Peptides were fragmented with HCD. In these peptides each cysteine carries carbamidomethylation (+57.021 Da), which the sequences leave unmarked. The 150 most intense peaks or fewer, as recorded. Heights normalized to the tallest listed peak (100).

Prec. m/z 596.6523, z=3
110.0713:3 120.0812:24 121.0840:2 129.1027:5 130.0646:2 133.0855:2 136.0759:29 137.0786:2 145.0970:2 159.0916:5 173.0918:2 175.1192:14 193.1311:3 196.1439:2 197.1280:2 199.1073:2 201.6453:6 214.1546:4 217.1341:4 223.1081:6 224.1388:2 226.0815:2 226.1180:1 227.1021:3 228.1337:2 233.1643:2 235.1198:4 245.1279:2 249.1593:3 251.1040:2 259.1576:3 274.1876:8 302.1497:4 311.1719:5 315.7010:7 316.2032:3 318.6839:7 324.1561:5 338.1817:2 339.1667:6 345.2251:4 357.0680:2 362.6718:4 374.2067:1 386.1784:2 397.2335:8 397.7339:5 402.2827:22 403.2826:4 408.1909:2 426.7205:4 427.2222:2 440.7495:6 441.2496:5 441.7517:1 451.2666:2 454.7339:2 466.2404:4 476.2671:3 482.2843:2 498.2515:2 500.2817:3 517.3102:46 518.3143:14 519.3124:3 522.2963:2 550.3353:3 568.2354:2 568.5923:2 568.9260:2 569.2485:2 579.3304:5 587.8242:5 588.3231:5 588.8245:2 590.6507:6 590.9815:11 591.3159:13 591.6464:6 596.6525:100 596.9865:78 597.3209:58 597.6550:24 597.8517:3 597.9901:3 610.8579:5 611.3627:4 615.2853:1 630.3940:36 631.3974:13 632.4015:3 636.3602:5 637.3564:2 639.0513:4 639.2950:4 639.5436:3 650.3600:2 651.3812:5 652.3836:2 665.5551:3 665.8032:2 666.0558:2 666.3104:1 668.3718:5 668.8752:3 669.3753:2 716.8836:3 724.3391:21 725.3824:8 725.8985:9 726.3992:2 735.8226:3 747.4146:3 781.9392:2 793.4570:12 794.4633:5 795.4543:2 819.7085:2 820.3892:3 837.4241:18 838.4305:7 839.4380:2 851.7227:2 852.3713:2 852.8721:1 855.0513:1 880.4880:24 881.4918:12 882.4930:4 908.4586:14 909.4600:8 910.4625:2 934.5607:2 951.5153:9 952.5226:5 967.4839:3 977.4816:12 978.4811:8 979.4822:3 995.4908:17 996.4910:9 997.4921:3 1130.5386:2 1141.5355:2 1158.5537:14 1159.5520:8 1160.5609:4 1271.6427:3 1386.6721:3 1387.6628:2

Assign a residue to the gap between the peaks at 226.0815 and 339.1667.
Difference 113.0852, in line with leucine or isoleucine (L/I) (residue mass 113.0841).

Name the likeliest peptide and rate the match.
[-17.0265]-QNLNDRLASYLDKVR, very high

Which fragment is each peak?
175.1192 -> y1, 274.1876 -> y2, 402.2827 -> y3, 201.6453 -> y3^2+, 517.3102 -> y4, 259.1576 -> y4^2+, 630.3940 -> y5, 315.7010 -> y5^2+, 793.4570 -> y6, 397.2335 -> y6^2+, 880.4880 -> y7, 440.7495 -> y7^2+, 951.5153 -> y8, 476.2671 -> y8^2+, 610.8579 -> y10^2+, 668.3718 -> y11^2+, 781.9392 -> y13^2+, 226.0815 -> b2, 339.1667 -> b3, 568.2354 -> b5, 724.3391 -> b6, 362.6718 -> b6^2+, 837.4241 -> b7, 908.4586 -> b8, 454.7339 -> b8^2+, 995.4908 -> b9, 498.2515 -> b9^2+, 1158.5537 -> b10, 1271.6427 -> b11, 1386.6721 -> b12, 193.1311 -> y3-NH3^2+, 500.2817 -> y4-NH3, 716.8836 -> y12-NH3^2+, 820.3892 -> b7-NH3, 977.4816 -> b9-H2O, 1141.5355 -> b10-NH3, 311.1719 -> a3, 590.6507 -> precursor-H2O^3+, 590.9815 -> precursor-NH3^3+, 596.6525 -> precursor^3+, 223.1081 -> internal SY-CO, 228.1337 -> internal NL, 251.1040 -> internal SY, 386.1784 -> internal NDR, 136.0759 -> imm(Y), 137.0786 -> imm(Y) iso1, 316.2032 -> y5^2+ iso1, 397.7339 -> y6^2+ iso1, 403.2826 -> y3 iso1, 441.2496 -> y7^2+ iso1, 441.7517 -> y7^2+ iso2, 518.3143 -> y4 iso1, 591.3159 -> precursor-NH3^3+ iso1, 591.6464 -> precursor-NH3^3+ iso2, 596.9865 -> precursor^3+ iso1, 597.3209 -> precursor^3+ iso2, 597.6550 -> precursor^3+ iso3, 611.3627 -> y10^2+ iso1, 631.3974 -> y5 iso1, 632.4015 -> y5 iso2, 668.8752 -> y11^2+ iso1, 669.3753 -> y11^2+ iso2, 794.4633 -> y6 iso1, 838.4305 -> b7 iso1, 839.4380 -> b7 iso2, 881.4918 -> y7 iso1, 882.4930 -> y7 iso2, 909.4600 -> b8 iso1, 910.4625 -> b8 iso2, 952.5226 -> y8 iso1, 978.4811 -> b9-H2O iso1, 979.4822 -> b9-H2O iso2, 996.4910 -> b9 iso1, 997.4921 -> b9 iso2, 1159.5520 -> b10 iso1, 1160.5609 -> b10 iso2

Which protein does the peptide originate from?
Keratin, type I cytoskeletal 14 (KRT14, P02533), residues 120 to 134 (not unique: other genes encoding it, 6).

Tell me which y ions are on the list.
y1, y2, y3, y4, y5, y6, y7, y8, y10, y11 and y13.